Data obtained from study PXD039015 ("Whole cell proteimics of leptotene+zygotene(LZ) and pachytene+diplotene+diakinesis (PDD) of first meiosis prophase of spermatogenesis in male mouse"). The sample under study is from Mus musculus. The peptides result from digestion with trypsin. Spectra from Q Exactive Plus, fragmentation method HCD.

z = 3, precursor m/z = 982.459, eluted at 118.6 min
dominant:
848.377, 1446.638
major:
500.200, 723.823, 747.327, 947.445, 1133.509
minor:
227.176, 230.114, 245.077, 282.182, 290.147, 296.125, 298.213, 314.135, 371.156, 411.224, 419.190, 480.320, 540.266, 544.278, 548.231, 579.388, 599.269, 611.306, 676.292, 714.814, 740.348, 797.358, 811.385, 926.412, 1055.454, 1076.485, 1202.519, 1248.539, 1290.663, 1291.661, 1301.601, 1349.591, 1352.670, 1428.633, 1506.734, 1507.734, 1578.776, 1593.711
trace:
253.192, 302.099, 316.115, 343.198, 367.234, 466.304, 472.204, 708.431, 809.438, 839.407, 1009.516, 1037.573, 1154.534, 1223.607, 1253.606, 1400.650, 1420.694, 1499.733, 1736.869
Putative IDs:
* VVVPAIEEAEADEFPTDGEVTAQEEDR (prob. 99%)
Molecular formula: C125H193N31O51; Monoisotopic mass: 2944.3462 Da; Matched intensity: 72%; Backbone bonds with an ion: 17 of 26; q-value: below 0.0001; Source protein: Pescadillo homolog (Pes1, Q9EQ61); Position in protein: 286-312; Precursor neutral mass: 2944.355 Da; Order not shown by the fragments: P4-A5, E8-E13, D26-R27
Identified fragments: 290.147 = y2, 419.190 = y3, 548.231 = y4, 676.292 = y5, 747.327 = y6, 848.377 = y7, 947.445 = y8, 1076.485 = y9, 1133.509 = y10, 1248.539 = y11, 1349.591 = y12, 1446.638 = y13, 723.823 = y13^2, 1593.711 = y14, 797.358 = y14^2, 298.213 = b3, 466.304 = b5, 579.388 = b6, 708.431 = b7, 1352.670 = b13, 1499.733 = b14, 1428.633 = y13-18, 714.814 = y13-18^2, 1578.776 = b15-18, 245.077 = internal DE, 282.182 = internal PAI, 296.125 = internal PTD-18, 302.099 = internal DGE, 314.135 = internal PTD, 316.115 = internal EAD, 367.234 = internal VVPA, 371.156 = internal PTDG, 411.224 = internal PAIE, 500.200 = internal PTDGE, 540.266 = internal PAIEE, 599.269 = internal PTDGEV, 611.306 = internal PAIEEA